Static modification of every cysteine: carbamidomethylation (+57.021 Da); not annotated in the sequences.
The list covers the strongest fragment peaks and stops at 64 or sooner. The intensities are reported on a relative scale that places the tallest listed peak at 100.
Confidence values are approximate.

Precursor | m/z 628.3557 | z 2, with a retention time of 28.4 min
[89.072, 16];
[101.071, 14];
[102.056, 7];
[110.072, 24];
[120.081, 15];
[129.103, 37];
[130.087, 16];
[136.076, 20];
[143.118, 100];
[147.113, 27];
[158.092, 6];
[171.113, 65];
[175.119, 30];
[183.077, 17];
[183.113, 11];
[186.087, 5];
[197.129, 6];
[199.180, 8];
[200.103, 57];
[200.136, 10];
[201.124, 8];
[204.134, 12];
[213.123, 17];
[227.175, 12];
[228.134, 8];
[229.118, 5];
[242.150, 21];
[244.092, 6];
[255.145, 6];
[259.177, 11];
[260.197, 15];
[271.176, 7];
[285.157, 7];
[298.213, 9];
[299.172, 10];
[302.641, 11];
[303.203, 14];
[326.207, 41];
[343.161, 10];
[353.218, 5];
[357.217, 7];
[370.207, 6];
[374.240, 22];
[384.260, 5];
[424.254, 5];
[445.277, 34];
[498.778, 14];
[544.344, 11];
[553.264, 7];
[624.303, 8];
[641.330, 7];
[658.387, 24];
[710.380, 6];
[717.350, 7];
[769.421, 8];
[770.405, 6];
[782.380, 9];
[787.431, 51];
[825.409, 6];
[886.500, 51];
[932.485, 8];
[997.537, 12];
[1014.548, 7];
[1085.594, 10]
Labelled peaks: 147.113 -> y1 +K | 260.197 -> y2 +L | 374.240 -> y3 +N | 445.277 -> y4 +A | 544.344 -> y5 +V | 658.387 -> y6 +N | 787.431 -> y7 +E | 886.500 -> y8 +V | 1014.548 -> y9 +Q | 1085.594 -> y10 +A | 171.113 -> b2 +GI | 242.150 -> b3 +A | 370.207 -> b4 +Q | 129.103 -> y1-H2O | 130.087 -> y1-NH3 | 357.217 -> y3-NH3 | 769.421 -> y7-H2O | 770.405 -> y7-NH3 | 997.537 -> y9-NH3 | 498.778 -> y9-H2O²⁺ | 143.118 -> a2 | 158.092 -> AN-CO internal | 186.087 -> AN internal | 200.103 -> AQ internal | 201.124 -> VE-CO internal | 228.134 -> QV internal | 229.118 -> VE internal | 244.092 -> EN internal | 285.157 -> NVA internal | 299.172 -> AQV internal | 343.161 -> VEN internal | 101.071 -> immonium Q | 102.056 -> immonium E
Putative peptide: GIAQVENVANLK - confident, 99%
Mass error: +2.9 ppm
Explained intensity: 65%
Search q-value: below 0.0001
Stretches of unproven order: G1-I2

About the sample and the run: Sample organism: Echinococcus multilocularis. The sample: material: metacestode vesicle tissue; method: nanoLC C18, Q Exactive, data-dependent label-free. The proteins underwent trypsin digestion. The peptide ions were fragmented by HCD.